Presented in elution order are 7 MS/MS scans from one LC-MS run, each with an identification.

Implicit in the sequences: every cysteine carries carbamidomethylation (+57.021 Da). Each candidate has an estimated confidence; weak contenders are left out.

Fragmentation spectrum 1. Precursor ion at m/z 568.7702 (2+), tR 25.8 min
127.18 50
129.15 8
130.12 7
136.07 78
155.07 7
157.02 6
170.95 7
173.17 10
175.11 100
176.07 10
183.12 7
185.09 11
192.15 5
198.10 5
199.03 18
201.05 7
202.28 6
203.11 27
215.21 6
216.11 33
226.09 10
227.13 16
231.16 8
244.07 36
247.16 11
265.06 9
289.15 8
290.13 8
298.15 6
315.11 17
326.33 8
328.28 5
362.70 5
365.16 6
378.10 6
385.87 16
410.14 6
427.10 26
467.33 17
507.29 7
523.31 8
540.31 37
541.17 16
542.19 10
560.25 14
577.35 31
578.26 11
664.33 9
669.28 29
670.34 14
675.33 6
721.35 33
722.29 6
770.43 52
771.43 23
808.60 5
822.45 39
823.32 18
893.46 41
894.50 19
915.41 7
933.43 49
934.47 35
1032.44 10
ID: NEATGSPTGFR (confident)
Peak assignments:
127.18 50 n/a
129.15 8 n/a
130.12 7 n/a
136.07 78 n/a
155.07 7 n/a
157.02 6 y(1)-18
170.95 7 n/a
173.17 10 n/a
175.11 100 y(1)
176.07 10 n/a
183.12 7 n/a
185.09 11 n/a
192.15 5 n/a
198.10 5 n/a
199.03 18 n/a
201.05 7 n/a
202.28 6 n/a
203.11 27 n/a
215.21 6 n/a
216.11 33 a(2)
226.09 10 b(2)-18
227.13 16 b(2)-17
231.16 8 n/a
244.07 36 b(2)
247.16 11 n/a
265.06 9 n/a
289.15 8 y(5)^2+
290.13 8 n/a
298.15 6 b(3)-17
315.11 17 b(3)
326.33 8 n/a
328.28 5 n/a
362.70 5 n/a
365.16 6 n/a
378.10 6 n/a
385.87 16 n/a
410.14 6 n/a
427.10 26 n/a
467.33 17 n/a
507.29 7 n/a
523.31 8 n/a
540.31 37 n/a
541.17 16 n/a
542.19 10 n/a
560.25 14 n/a
577.35 31 y(5)
578.26 11 y(5) isotope
664.33 9 y(6)
669.28 29 n/a
670.34 14 n/a
675.33 6 n/a
721.35 33 y(7)
722.29 6 y(7) isotope
770.43 52 n/a
771.43 23 n/a
808.60 5 n/a
822.45 39 y(8)
823.32 18 y(8) isotope
893.46 41 y(9)
894.50 19 y(9) isotope
915.41 7 n/a
933.43 49 n/a
934.47 35 n/a
1032.44 10 n/a

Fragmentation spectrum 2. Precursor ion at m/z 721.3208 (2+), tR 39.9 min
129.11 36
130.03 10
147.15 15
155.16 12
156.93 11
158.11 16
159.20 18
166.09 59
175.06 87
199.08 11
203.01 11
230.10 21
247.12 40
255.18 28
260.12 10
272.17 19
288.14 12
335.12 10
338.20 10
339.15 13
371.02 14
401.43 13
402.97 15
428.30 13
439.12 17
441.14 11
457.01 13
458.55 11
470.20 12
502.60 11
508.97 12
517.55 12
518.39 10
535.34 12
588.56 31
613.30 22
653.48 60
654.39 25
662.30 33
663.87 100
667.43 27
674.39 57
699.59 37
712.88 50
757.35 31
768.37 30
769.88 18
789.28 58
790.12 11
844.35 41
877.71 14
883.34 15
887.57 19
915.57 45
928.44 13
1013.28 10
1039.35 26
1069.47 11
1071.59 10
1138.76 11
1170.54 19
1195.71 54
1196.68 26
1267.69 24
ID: DRTWDDYSVER (confident)
Peak assignments:
129.11 36 n/a
130.03 10 n/a
147.15 15 n/a
155.16 12 n/a
156.93 11 n/a
158.11 16 y(1)-17
159.20 18 imm(W)
166.09 59 n/a
175.06 87 y(1)
199.08 11 n/a
203.01 11 n/a
230.10 21 n/a
247.12 40 n/a
255.18 28 b(2)-17
260.12 10 n/a
272.17 19 b(2)
288.14 12 n/a
335.12 10 n/a
338.20 10 n/a
339.15 13 n/a
371.02 14 n/a
401.43 13 n/a
402.97 15 n/a
428.30 13 n/a
439.12 17 n/a
441.14 11 n/a
457.01 13 n/a
458.55 11 n/a
470.20 12 n/a
502.60 11 n/a
508.97 12 n/a
517.55 12 n/a
518.39 10 n/a
535.34 12 y(8)^2+
588.56 31 n/a
613.30 22 n/a
653.48 60 y(5)
654.39 25 y(5) isotope
662.30 33 n/a
663.87 100 y(10)^2+
667.43 27 n/a
674.39 57 b(5)
699.59 37 n/a
712.88 50 n/a
757.35 31 n/a
768.37 30 y(6)
769.88 18 n/a
789.28 58 b(6)
790.12 11 b(6) isotope
844.35 41 n/a
877.71 14 n/a
883.34 15 y(7)
887.57 19 n/a
915.57 45 n/a
928.44 13 n/a
1013.28 10 n/a
1039.35 26 b(8)
1069.47 11 y(8)
1071.59 10 n/a
1138.76 11 n/a
1170.54 19 y(9)
1195.71 54 n/a
1196.68 26 n/a
1267.69 24 b(10)

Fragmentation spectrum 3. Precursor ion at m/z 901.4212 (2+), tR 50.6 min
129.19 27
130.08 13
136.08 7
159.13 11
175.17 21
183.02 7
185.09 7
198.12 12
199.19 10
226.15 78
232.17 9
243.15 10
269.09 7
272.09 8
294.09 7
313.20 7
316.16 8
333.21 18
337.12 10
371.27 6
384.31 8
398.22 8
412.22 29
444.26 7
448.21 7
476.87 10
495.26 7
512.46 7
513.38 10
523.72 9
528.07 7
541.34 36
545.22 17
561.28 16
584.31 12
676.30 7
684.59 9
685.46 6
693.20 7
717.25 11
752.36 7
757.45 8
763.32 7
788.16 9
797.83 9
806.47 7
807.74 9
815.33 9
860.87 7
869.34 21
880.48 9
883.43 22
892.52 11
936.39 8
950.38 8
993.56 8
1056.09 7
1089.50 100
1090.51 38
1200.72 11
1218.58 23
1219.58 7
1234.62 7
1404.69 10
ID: TAPQWEPTQSDIDSAR (confident)
Peak assignments:
129.19 27 n/a
130.08 13 n/a
136.08 7 n/a
159.13 11 imm(W)
175.17 21 y(1)
183.02 7 n/a
185.09 7 n/a
198.12 12 n/a
199.19 10 n/a
226.15 78 n/a
232.17 9 n/a
243.15 10 n/a
269.09 7 n/a
272.09 8 n/a
294.09 7 n/a
313.20 7 n/a
316.16 8 y(3)-17
333.21 18 y(3)
337.12 10 n/a
371.27 6 n/a
384.31 8 n/a
398.22 8 b(4)
412.22 29 n/a
444.26 7 n/a
448.21 7 y(4)
476.87 10 n/a
495.26 7 n/a
512.46 7 n/a
513.38 10 n/a
523.72 9 n/a
528.07 7 n/a
541.34 36 n/a
545.22 17 y(10)^2+
561.28 16 y(5)
584.31 12 b(5)
676.30 7 y(6)
684.59 9 n/a
685.46 6 n/a
693.20 7 n/a
717.25 11 n/a
752.36 7 n/a
757.45 8 n/a
763.32 7 y(7)
788.16 9 n/a
797.83 9 n/a
806.47 7 y(14)-18^2+
807.74 9 n/a
815.33 9 y(14)^2+
860.87 7 n/a
869.34 21 n/a
880.48 9 n/a
883.43 22 a(8)
892.52 11 p-18^2+
936.39 8 n/a
950.38 8 n/a
993.56 8 n/a
1056.09 7 n/a
1089.50 100 y(10)
1090.51 38 y(10) isotope
1200.72 11 n/a
1218.58 23 y(11)
1219.58 7 y(11) isotope
1234.62 7 n/a
1404.69 10 y(12)

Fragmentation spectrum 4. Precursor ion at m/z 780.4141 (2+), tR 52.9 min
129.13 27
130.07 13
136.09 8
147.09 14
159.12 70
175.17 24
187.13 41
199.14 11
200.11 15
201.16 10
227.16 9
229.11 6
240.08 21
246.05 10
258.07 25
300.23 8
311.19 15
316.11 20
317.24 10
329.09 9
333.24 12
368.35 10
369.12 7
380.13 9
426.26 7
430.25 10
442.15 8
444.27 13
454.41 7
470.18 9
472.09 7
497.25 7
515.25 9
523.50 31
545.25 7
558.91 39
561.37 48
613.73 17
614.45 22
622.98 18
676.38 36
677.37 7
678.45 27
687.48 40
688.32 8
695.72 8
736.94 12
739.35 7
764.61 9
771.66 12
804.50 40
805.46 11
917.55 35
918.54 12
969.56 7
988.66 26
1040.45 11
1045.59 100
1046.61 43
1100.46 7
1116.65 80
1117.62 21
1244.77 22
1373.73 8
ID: SVEQAGALKDMLAAR (confident)
Peak assignments:
129.13 27 n/a
130.07 13 n/a
136.09 8 n/a
147.09 14 n/a
159.12 70 a(2)
175.17 24 y(1)
187.13 41 b(2)
199.14 11 n/a
200.11 15 n/a
201.16 10 n/a
227.16 9 n/a
229.11 6 y(2)-17
240.08 21 n/a
246.05 10 y(2)
258.07 25 n/a
300.23 8 y(3)-17
311.19 15 n/a
316.11 20 b(3)
317.24 10 y(3)
329.09 9 n/a
333.24 12 n/a
368.35 10 n/a
369.12 7 n/a
380.13 9 n/a
426.26 7 b(4)-18
430.25 10 y(4)
442.15 8 n/a
444.27 13 b(4)
454.41 7 n/a
470.18 9 n/a
472.09 7 n/a
497.25 7 b(5)-18
515.25 9 b(5)
523.50 31 y(10)^2+
545.25 7 n/a
558.91 39 y(11)^2+
561.37 48 y(5)
613.73 17 n/a
614.45 22 n/a
622.98 18 y(12)^2+
676.38 36 y(6)
677.37 7 y(6) isotope
678.45 27 y(13)-18^2+
687.48 40 y(13)^2+
688.32 8 n/a
695.72 8 n/a
736.94 12 y(14)^2+
739.35 7 b(8)-17
764.61 9 n/a
771.66 12 p-18^2+
804.50 40 y(7)
805.46 11 y(7) isotope
917.55 35 y(8)
918.54 12 y(8) isotope
969.56 7 n/a
988.66 26 y(9)
1040.45 11 n/a
1045.59 100 y(10)
1046.61 43 y(10) isotope
1100.46 7 n/a
1116.65 80 y(11)
1117.62 21 y(11) isotope
1244.77 22 y(12)
1373.73 8 y(13)

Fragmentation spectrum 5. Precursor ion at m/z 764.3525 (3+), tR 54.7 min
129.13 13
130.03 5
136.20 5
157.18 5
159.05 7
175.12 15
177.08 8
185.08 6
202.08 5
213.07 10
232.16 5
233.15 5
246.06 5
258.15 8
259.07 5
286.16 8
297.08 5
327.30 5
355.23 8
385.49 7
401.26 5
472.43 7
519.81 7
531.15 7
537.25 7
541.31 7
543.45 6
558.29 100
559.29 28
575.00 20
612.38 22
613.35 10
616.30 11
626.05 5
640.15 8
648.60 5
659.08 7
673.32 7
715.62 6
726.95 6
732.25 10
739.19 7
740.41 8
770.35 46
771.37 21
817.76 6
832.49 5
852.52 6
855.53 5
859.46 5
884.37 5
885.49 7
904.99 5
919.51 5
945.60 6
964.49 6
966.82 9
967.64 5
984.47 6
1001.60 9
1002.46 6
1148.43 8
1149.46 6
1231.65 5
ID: GFQSIHESDM[Oxidation]M[Oxidation]LLPDPNTAR (probable)
Peak assignments:
129.13 13 n/a
130.03 5 n/a
136.20 5 n/a
157.18 5 y(1)-18
159.05 7 n/a
175.12 15 y(1)
177.08 8 a(2)
185.08 6 n/a
202.08 5 n/a
213.07 10 n/a
232.16 5 n/a
233.15 5 n/a
246.06 5 y(2)
258.15 8 n/a
259.07 5 n/a
286.16 8 n/a
297.08 5 n/a
327.30 5 n/a
355.23 8 n/a
385.49 7 n/a
401.26 5 n/a
472.43 7 n/a
519.81 7 n/a
531.15 7 n/a
537.25 7 n/a
541.31 7 y(5)-17
543.45 6 n/a
558.29 100 y(5)
559.29 28 y(5) isotope
575.00 20 b(10)^2+
612.38 22 n/a
613.35 10 n/a
616.30 11 n/a
626.05 5 n/a
640.15 8 n/a
648.60 5 n/a
659.08 7 n/a
673.32 7 y(6)
715.62 6 n/a
726.95 6 n/a
732.25 10 n/a
739.19 7 n/a
740.41 8 n/a
770.35 46 y(7)
771.37 21 y(7) isotope
817.76 6 n/a
832.49 5 n/a
852.52 6 n/a
855.53 5 n/a
859.46 5 n/a
884.37 5 n/a
885.49 7 n/a
904.99 5 n/a
919.51 5 n/a
945.60 6 n/a
964.49 6 n/a
966.82 9 n/a
967.64 5 n/a
984.47 6 b(9)-17
1001.60 9 b(9)
1002.46 6 b(9) isotope
1148.43 8 b(10)
1149.46 6 b(10) isotope
1231.65 5 n/a

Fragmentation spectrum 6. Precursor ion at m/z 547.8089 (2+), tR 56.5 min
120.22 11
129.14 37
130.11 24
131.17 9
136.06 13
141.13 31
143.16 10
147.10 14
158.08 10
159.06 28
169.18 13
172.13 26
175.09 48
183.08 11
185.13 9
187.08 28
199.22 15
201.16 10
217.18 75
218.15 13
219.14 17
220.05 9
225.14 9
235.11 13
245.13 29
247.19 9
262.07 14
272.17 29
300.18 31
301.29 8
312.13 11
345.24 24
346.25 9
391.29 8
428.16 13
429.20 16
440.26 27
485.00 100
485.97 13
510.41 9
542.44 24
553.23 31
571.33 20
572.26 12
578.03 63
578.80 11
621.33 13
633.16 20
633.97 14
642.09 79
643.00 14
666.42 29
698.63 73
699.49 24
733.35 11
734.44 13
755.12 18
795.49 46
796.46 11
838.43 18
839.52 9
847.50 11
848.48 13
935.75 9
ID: LWEILGAHR (confident)
Peak assignments:
120.22 11 n/a
129.14 37 n/a
130.11 24 n/a
131.17 9 n/a
136.06 13 n/a
141.13 31 n/a
143.16 10 n/a
147.10 14 n/a
158.08 10 y(1)-17
159.06 28 imm(W)
169.18 13 n/a
172.13 26 n/a
175.09 48 y(1)
183.08 11 n/a
185.13 9 n/a
187.08 28 n/a
199.22 15 n/a
201.16 10 n/a
217.18 75 n/a
218.15 13 n/a
219.14 17 n/a
220.05 9 n/a
225.14 9 n/a
235.11 13 n/a
245.13 29 n/a
247.19 9 n/a
262.07 14 n/a
272.17 29 a(2)
300.18 31 b(2)
301.29 8 n/a
312.13 11 y(2)
345.24 24 n/a
346.25 9 n/a
391.29 8 n/a
428.16 13 n/a
429.20 16 b(3)
440.26 27 y(4)
485.00 100 n/a
485.97 13 n/a
510.41 9 n/a
542.44 24 b(4)
553.23 31 y(5)
571.33 20 n/a
572.26 12 n/a
578.03 63 n/a
578.80 11 n/a
621.33 13 n/a
633.16 20 n/a
633.97 14 n/a
642.09 79 n/a
643.00 14 n/a
666.42 29 y(6)
698.63 73 n/a
699.49 24 n/a
733.35 11 n/a
734.44 13 n/a
755.12 18 n/a
795.49 46 y(7)
796.46 11 y(7) isotope
838.43 18 n/a
839.52 9 n/a
847.50 11 n/a
848.48 13 n/a
935.75 9 n/a

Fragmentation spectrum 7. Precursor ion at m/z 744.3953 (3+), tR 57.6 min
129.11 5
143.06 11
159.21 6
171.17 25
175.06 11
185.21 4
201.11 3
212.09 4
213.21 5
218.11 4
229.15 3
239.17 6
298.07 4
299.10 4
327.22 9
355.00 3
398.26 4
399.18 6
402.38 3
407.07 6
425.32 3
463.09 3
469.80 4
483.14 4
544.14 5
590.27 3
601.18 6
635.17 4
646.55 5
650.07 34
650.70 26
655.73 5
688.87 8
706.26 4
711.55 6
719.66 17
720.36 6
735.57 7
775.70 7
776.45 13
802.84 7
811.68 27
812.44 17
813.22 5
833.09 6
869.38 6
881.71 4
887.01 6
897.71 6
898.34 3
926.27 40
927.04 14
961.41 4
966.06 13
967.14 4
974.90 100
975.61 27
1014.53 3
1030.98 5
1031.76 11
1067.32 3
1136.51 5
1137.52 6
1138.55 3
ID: VALPGGDAIGSRPLDMHQAGLR (confident)
Peak assignments:
129.11 5 n/a
143.06 11 a(2)
159.21 6 n/a
171.17 25 b(2)
175.06 11 y(1)
185.21 4 n/a
201.11 3 n/a
212.09 4 n/a
213.21 5 n/a
218.11 4 n/a
229.15 3 n/a
239.17 6 n/a
298.07 4 n/a
299.10 4 n/a
327.22 9 y(3)-18
355.00 3 n/a
398.26 4 n/a
399.18 6 y(4)-17
402.38 3 n/a
407.07 6 n/a
425.32 3 n/a
463.09 3 n/a
469.80 4 b(11)^2+
483.14 4 n/a
544.14 5 n/a
590.27 3 n/a
601.18 6 n/a
635.17 4 n/a
646.55 5 n/a
650.07 34 y(19)^3+
650.70 26 n/a
655.73 5 n/a
688.87 8 n/a
706.26 4 n/a
711.55 6 n/a
719.66 17 y(13)^2+
720.36 6 n/a
735.57 7 n/a
775.70 7 n/a
776.45 13 n/a
802.84 7 n/a
811.68 27 y(15)^2+
812.44 17 n/a
813.22 5 n/a
833.09 6 n/a
869.38 6 n/a
881.71 4 n/a
887.01 6 n/a
897.71 6 y(17)^2+
898.34 3 n/a
926.27 40 y(18)^2+
927.04 14 n/a
961.41 4 n/a
966.06 13 n/a
967.14 4 n/a
974.90 100 y(19)^2+
975.61 27 n/a
1014.53 3 n/a
1030.98 5 y(20)^2+
1031.76 11 n/a
1067.32 3 n/a
1136.51 5 n/a
1137.52 6 y(10)
1138.55 3 y(10) isotope

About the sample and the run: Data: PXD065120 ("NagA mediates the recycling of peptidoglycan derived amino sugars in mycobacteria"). The sample material stems from Mycolicibacterium smegmatis. Sample details: material: whole cells; medium: Middlebrook 7H9; time: mid-exponential phase (OD600 0.8); genotype: nagA deletion mutant. The digestion used trypsin. Acquisition was done on Orbitrap Fusion. Expect fragment mass errors of up to 0.5 m/z.